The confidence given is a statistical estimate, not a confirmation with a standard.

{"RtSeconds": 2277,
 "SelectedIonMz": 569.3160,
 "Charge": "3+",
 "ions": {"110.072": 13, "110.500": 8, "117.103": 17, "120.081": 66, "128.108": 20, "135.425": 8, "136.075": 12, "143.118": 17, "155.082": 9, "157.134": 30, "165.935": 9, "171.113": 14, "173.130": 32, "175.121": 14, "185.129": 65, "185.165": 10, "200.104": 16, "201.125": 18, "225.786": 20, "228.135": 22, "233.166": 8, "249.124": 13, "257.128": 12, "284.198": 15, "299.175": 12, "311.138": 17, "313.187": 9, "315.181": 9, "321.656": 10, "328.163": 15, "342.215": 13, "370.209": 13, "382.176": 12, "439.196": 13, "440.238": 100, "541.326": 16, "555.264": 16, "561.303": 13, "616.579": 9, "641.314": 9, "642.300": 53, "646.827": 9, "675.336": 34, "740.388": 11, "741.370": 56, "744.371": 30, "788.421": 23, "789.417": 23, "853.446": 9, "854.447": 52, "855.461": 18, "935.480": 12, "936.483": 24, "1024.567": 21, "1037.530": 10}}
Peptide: IAVQAGAAGIIVSN[+0.9840]HGAR
Assignment confidence: weak, 50%
Alternative assignments: LAVQAGAAGIIVSN[+0.9840]HGAR - weak, 50%
The sequence fits with Ile and with Leu.
Assigned peaks, assuming the first: 175.121 [y1]; 440.238 [y4]; 555.264 [y5]; 642.300 [y6]; 321.656 [y6++]; 741.370 [y7]; 854.447 [y8]; 1024.567 [y10]; 185.129 [b2]; 284.198 [b3]; 788.421 [y17-NH3++]; 157.134 [a2]; 143.118 [int AV-CO]; 171.113 [int AV]; 200.104 [int QA]; 228.135 [int VQ]; 257.128 [int QAG]; 299.175 [int AVQ]; 313.187 [int AAGI]; 328.163 [int QAGA]; 370.209 [int AVQA]; 439.196 [int VSN[+0.9840]H]; 110.072 [imm H]

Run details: The protein sample was treated with trypsin for digestion. Precursor fragmentation: HCD.